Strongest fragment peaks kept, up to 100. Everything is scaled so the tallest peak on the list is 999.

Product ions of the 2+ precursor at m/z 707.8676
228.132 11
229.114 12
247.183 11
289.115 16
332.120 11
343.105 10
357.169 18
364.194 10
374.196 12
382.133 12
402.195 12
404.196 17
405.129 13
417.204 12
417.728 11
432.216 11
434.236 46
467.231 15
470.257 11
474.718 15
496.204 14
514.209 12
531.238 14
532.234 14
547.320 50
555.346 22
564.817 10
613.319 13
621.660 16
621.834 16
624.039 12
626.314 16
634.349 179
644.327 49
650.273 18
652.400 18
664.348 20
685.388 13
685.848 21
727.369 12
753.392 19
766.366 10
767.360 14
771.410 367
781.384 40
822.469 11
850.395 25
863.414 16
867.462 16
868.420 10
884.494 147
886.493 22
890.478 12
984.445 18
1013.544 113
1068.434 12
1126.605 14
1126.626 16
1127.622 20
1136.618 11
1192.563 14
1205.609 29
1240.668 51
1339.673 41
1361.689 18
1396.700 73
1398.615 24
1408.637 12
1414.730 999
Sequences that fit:
* SSNLELHSLTTGR | 99%
PTMs: none
Precursor error: -0.4 ppm
Bond coverage: 9 of 12
Source protein: Proteasome subunit beta type-7 (Psmb7, P70195)
Protein's organism: Mus musculus
Observed mass: 1413.721 Da
Termini: one end was not made by the enzyme
Order not shown by the fragments: T10-R13
Matched peaks:
228.132 → internal NL
289.115 → b3
402.195 → b4
417.204 → y4-NH3
434.236 → y4
514.209 → b5-NH3
531.238 → b5
547.320 → y5
626.314 → b6-H2O
634.349 → y6
644.327 → b6
664.348 → y12++
753.392 → y7-H2O
771.410 → y7
781.384 → b7
850.395 → b8-H2O
867.462 → y8-NH3
868.420 → b8
884.494 → y8
1013.544 → y9
1126.626 → y10
1127.622 → y10 iso1
1240.668 → y11
1414.730 → parent

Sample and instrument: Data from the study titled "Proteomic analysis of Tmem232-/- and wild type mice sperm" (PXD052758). The specimen is from Mus musculus. The sample: material: sperm from caudal epididymis; time: 8 weeks old; multiplexed genotypes: Tmem232 knockout and wild type. Enzymatic digestion was performed using trypsin. Tandem mass spectra were obtained on timsTOF Pro. Multiply charged fragments may be listed at their singly charged m/z, since the data were charge-deconvoluted.